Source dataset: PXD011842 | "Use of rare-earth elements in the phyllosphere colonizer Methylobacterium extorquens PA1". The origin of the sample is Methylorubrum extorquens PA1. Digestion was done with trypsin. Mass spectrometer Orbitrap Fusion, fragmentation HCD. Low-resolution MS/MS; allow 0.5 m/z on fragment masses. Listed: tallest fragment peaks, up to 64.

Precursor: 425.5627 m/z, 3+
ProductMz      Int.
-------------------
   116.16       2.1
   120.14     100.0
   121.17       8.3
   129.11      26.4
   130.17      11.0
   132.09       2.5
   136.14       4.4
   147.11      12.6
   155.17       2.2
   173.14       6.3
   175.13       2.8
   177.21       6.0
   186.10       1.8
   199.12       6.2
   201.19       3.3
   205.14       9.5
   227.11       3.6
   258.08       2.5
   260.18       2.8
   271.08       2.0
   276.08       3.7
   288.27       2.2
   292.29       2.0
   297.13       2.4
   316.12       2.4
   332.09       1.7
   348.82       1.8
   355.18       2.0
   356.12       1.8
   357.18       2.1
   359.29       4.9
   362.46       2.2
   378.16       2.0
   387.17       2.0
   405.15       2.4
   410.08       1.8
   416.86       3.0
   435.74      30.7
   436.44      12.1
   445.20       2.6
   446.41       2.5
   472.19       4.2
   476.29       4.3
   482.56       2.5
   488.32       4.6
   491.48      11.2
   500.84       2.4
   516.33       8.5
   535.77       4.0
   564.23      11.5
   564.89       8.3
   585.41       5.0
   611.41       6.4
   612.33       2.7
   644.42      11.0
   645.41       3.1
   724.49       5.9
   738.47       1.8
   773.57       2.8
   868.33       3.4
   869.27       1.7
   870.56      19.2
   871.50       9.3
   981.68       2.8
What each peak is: y1 = 147.11, y2 = 260.18, y3 = 359.29, y4 = 488.32, y5 = 585.41, y7 = 870.56, y7^2+ = 435.74, y9^2+ = 535.77, b2 = 205.14, b3 = 276.08, b4 = 405.15, b10^2+ = 564.89, y1-H2O = 129.11, y6-NH3 = 724.49, y8-H2O^2+ = 491.48, b5-H2O = 516.33, a2 = 177.21, immonium F = 120.14, y7 iso1 = 871.50
Peptide: GFAEERPEVLK
Conf.: firm, 99%
Chemical formula: C57H91N15O18
Monoisotopic mass: 1273.6667 Da
Error: -0.3 ppm
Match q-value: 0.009